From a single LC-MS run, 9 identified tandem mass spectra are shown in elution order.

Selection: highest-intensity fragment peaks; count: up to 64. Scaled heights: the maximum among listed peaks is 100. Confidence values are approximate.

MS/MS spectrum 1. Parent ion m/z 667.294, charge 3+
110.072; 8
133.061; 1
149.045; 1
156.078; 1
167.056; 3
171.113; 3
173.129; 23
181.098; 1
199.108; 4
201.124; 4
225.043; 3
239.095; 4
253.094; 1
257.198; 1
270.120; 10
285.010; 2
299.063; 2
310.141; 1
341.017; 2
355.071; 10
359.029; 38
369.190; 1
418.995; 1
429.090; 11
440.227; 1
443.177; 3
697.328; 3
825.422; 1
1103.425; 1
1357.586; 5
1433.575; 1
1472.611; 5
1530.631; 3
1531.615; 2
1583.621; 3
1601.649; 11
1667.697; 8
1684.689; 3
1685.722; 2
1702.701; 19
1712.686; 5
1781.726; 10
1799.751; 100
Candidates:
#1 SLPTEDC[Carbamidomethyl]ENEKEQAVHN, probability 0.99
Peak labels: 133.061 [y1], 270.120 [y2], 369.190 [y3], 440.227 [y4], 697.328 [y6], 825.422 [y7], 1357.586 [y11], 1472.611 [y12], 1601.649 [y13], 1702.701 [y14], 1799.751 [y15], 201.124 [b2], 253.094 [y2-17], 1684.689 [y14-18], 173.129 [a2], 171.113 [AV internal], 181.098 [PT-18 internal], 199.108 [PT internal], 443.177 [PTED internal], 110.072 [imm. H]

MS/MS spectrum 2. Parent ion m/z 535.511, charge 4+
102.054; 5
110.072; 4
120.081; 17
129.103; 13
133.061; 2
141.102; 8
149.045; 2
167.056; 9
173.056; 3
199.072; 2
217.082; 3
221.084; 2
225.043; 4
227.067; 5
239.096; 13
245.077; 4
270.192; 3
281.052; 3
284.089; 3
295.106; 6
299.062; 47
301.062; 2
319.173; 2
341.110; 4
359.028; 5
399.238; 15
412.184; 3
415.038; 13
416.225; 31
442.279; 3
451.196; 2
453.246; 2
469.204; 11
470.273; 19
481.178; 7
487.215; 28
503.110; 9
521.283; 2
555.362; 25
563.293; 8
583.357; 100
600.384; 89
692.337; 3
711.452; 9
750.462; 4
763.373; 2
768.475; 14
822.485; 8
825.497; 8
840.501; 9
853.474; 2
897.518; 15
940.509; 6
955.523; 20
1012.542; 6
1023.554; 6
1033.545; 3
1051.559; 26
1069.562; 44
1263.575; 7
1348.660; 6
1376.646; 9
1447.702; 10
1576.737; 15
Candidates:
#1 TNTKESSSHHPGIAEFPSRG, probability 0.90
Peak labels: 319.173 [y3], 416.225 [y4], 563.293 [y5], 692.337 [y6], 763.373 [y7], 1263.575 [b12], 1376.646 [b13], 1447.702 [b14], 1576.737 [b15], 199.072 [b2-17], 1348.660 [a13], 102.054 [imm. E], 110.072 [imm. H], 120.081 [imm. F]

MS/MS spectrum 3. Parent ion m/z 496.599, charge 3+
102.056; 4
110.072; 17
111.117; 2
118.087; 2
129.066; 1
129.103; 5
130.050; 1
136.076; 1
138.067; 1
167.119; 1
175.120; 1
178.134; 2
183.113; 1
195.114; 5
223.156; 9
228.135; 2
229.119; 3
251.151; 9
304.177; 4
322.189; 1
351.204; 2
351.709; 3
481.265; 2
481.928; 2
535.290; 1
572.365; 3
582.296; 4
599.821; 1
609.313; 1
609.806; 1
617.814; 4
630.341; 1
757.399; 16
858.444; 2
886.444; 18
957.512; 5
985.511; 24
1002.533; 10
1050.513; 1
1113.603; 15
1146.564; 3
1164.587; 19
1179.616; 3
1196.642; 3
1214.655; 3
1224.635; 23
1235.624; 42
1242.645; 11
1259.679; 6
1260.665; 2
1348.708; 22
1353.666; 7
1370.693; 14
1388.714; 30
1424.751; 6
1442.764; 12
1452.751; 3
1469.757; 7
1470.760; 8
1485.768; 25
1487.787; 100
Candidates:
#1 TRDRLDEVKEQV, probability 0.99
Peak labels: 118.087 [y1], 757.399 [b6], 886.444 [b7], 985.511 [b8], 1113.603 [b9], 1242.645 [b10], 1370.693 [b11], 228.135 [y2-18], 229.119 [y2-17], 1224.635 [b10-18], 1353.666 [b11-17], 858.444 [a7], 957.512 [a8], 1214.655 [a10], 1487.787 [prec], 102.056 [imm. E]

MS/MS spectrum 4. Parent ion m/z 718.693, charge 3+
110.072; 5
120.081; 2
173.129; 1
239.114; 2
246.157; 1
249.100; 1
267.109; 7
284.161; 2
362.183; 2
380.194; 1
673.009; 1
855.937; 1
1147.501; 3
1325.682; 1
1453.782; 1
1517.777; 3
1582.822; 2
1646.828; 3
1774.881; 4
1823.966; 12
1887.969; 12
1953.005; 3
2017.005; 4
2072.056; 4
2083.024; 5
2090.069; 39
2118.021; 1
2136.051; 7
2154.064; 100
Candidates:
#1 HELQEKLSPLGEEM[Oxidation]RDRA, probability 0.90
Peak labels: 246.157 [y2], 1517.777 [y13], 1646.828 [y14], 1774.881 [y15], 1887.969 [y16], 2017.005 [y17], 673.009 [y17^3+], 267.109 [b2], 380.194 [b3], 1325.682 [y12-64], 1453.782 [y13-64], 1582.822 [y14-64], 1823.966 [y16-64], 1953.005 [y17-64], 249.100 [b2-18], 362.183 [b3-18], 239.114 [a2], 2154.064 [prec], 110.072 [imm. H]

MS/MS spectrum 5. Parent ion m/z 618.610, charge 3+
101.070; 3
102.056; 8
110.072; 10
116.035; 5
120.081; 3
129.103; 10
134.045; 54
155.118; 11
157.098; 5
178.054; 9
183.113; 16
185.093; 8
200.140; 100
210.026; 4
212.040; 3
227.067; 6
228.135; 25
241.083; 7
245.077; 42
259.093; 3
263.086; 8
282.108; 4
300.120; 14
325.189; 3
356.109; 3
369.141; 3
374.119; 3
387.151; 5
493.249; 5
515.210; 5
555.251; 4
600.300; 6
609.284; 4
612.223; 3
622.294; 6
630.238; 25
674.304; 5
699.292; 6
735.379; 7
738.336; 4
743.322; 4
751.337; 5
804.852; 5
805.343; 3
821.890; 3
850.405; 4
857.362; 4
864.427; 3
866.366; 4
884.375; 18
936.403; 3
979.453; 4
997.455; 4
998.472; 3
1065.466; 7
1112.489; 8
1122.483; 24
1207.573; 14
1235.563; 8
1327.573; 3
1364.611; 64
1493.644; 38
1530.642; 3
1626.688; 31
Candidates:
#1 NLPSDSQDLGQHGLEED, probability 0.99
Peak labels: 134.045 [y1], 263.086 [y2], 699.292 [y6], 884.375 [y8], 997.455 [y9], 1112.489 [y10], 1327.573 [y12], 1626.688 [y15], 228.135 [b2], 325.189 [b3], 857.362 [b8], 116.035 [y1-18], 245.077 [y2-18], 374.119 [y3-18], 866.366 [y8-18], 979.453 [y9-18], 804.852 [y15-18^2+], 805.343 [y15-17^2+], 200.140 [a2], 157.098 [PS-28 internal], 185.093 [PS internal], 241.083 [EE-18 internal], 259.093 [EE internal], 282.108 [PSD-18 internal], 300.120 [PSD internal], 387.151 [PSDS internal], 515.210 [PSDSQ internal], 630.238 [PSDSQD internal], 101.070 [imm. Q], 102.056 [imm. E], 110.072 [imm. H]

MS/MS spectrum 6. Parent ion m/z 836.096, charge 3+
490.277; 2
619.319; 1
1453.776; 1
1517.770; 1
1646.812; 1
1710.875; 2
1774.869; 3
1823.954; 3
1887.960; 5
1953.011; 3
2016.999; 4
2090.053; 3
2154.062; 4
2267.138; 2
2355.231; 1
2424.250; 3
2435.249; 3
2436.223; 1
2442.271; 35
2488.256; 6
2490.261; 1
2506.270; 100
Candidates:
#1 [Gln->pyro-Glu]-QKLHELQEKLSPLGEEM[Oxidation]RDRA, probability 0.90
Peak labels: 1517.770 [y13], 1646.812 [y14], 1774.869 [y15], 1887.960 [y16], 2016.999 [y17], 2154.062 [y18], 2267.138 [y19], 490.277 [b4], 619.319 [b5], 1453.776 [y13-64], 1710.875 [y15-64], 1823.954 [y16-64], 1953.011 [y17-64], 2090.053 [y18-64], 2506.270 [prec]

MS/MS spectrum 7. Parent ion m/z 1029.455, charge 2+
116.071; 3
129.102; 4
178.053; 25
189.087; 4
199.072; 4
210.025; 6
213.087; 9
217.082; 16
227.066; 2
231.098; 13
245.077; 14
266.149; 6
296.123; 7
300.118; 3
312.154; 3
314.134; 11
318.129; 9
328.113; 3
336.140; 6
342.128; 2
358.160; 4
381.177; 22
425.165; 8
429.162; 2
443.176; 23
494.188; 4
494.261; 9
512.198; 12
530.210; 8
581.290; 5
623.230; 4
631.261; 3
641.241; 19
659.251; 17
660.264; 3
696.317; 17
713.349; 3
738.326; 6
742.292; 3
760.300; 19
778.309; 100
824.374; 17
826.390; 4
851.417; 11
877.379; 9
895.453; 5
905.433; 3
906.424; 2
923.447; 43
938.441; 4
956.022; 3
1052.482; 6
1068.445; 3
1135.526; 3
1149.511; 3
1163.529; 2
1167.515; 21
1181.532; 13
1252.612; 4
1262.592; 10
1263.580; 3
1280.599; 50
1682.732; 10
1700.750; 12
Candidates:
#1 EDIPPADLSDQVPDTESET, probability 0.90
Peak labels: 336.140 [y3], 778.309 [y7], 877.379 [y8], 1700.750 [y16], 245.077 [b2], 358.160 [b3], 738.326 [b7], 851.417 [b8], 938.441 [b9], 1181.532 [b11], 1280.599 [b12], 231.098 [y2-18], 318.129 [y3-18], 760.300 [y7-18], 1682.732 [y16-18], 227.066 [b2-18], 1163.529 [b11-18], 1262.592 [b12-18], 1263.580 [b12-17], 217.082 [a2], 1252.612 [a12], 213.087 [PD internal], 266.149 [PPA internal], 296.123 [PDT-18 internal], 312.154 [VPD internal], 314.134 [PDT internal], 381.177 [PPAD internal], 443.176 [PDTE internal], 494.261 [PPADL internal], 530.210 [PDTES internal], 581.290 [PPADLS internal], 659.251 [PDTESE internal]

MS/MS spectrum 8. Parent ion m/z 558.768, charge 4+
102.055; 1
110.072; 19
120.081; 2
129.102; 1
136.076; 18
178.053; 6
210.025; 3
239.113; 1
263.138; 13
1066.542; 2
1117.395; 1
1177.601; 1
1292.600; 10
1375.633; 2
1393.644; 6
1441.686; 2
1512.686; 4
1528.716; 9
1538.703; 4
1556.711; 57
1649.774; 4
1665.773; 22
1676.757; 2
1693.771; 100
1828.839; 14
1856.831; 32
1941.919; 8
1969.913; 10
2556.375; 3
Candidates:
#1 DRFFTREPQDTYHYLPF, probability 0.90
Peak labels: 263.138 [y2], 1292.600 [b10], 1393.644 [b11], 1556.711 [b12], 1693.771 [b13], 1856.831 [b14], 1969.913 [b15], 1375.633 [b11-18], 1538.703 [b12-18], 1528.716 [a12], 1665.773 [a13], 1828.839 [a14], 1941.919 [a15], 102.055 [imm. E], 110.072 [imm. H], 120.081 [imm. F], 136.076 [imm. Y]

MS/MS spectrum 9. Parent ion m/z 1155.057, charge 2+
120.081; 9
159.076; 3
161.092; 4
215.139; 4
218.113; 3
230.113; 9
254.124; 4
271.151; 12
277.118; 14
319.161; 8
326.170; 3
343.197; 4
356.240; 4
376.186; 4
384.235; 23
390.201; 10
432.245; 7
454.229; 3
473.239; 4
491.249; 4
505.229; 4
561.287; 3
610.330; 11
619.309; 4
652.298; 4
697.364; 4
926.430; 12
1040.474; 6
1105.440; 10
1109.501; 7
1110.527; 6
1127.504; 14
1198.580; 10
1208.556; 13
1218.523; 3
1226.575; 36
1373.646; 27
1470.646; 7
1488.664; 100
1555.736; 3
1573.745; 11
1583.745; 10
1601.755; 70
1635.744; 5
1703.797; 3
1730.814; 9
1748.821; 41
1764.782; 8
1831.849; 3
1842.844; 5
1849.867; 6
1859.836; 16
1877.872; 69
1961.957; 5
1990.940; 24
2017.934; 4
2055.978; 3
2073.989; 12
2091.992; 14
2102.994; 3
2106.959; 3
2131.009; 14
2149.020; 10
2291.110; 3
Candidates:
#1 NRIPESGGDNSVFDIFELTGAA, probability 0.98
Peak labels: 161.092 [y2], 218.113 [y3], 319.161 [y4], 432.245 [y5], 561.287 [y6], 1555.736 [y15], 271.151 [b2], 384.235 [b3], 610.330 [b5], 697.364 [b6], 926.430 [b9], 1040.474 [b10], 1127.504 [b11], 1226.575 [b12], 1373.646 [b13], 1488.664 [b14], 1601.755 [b15], 1748.821 [b16], 1877.872 [b17], 1990.940 [b18], 2091.992 [b19], 2149.020 [b20], 1110.527 [b21^2+], 254.124 [b2-17], 1109.501 [b11-18], 1208.556 [b12-18], 1470.646 [b14-18], 1583.745 [b15-18], 1730.814 [b16-18], 2073.989 [b19-18], 2131.009 [b20-18], 356.240 [a3], 1198.580 [a12], 1849.867 [a17], 159.076 [TG internal], 215.139 [LT internal], 230.113 [TGA internal], 277.118 [FE internal], 343.197 [LTGA internal], 376.186 [FDI internal], 390.201 [IFE internal], 491.249 [FELT internal], 505.229 [DIFE internal], 120.081 [imm. F]

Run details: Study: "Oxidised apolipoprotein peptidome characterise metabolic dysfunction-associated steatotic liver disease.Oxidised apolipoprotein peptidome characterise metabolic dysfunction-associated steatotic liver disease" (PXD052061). The sample was prepared from Homo sapiens. Experimental condition: material: serum. Enzyme: none (no digestion step). MS/MS acquired on Q Exactive.